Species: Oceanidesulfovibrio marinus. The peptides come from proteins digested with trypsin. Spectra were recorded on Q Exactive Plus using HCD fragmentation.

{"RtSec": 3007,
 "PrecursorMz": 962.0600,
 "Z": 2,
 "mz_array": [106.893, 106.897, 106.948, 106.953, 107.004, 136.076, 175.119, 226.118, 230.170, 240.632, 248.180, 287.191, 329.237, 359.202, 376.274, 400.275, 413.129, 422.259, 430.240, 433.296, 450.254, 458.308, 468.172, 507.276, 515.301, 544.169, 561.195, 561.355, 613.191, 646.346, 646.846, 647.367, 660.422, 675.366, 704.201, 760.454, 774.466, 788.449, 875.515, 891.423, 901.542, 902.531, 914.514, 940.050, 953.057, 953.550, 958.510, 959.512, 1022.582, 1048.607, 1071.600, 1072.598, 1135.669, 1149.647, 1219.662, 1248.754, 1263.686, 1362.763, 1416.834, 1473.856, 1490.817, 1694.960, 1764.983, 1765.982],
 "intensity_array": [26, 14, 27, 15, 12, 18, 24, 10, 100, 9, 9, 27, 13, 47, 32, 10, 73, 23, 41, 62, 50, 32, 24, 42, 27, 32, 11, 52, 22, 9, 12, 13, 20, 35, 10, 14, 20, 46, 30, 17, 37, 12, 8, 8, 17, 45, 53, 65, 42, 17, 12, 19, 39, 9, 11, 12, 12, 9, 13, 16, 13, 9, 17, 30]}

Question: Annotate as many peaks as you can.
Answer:
- y1, 376.274
- y2, 433.296
- y3, 561.355
- y4, 660.422
- y5, 774.466
- y6, 875.515
- y7, 1022.582
- y8, 1135.669
- y9, 1248.754
- y11, 1416.834
- y12, 1473.856
- b1, 287.191
- b2, 450.254
- b3, 507.276
- b5, 675.366
- b6, 788.449
- b8, 1048.607
- b9, 1149.647
- b10, 1263.686
- b11, 1362.763
- b12, 1490.817
- a2, 422.259
- a5, 647.367
- a6, 760.454
- precursor-H2O++, 953.057
- precursor-NH3++, 953.550
- GPA internal, 226.118
- Y immonium, 136.076
- tag ion, 230.170

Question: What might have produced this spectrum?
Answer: (tmt)-GYGPALLFTNVQGK(tmt)
P(correct): 99%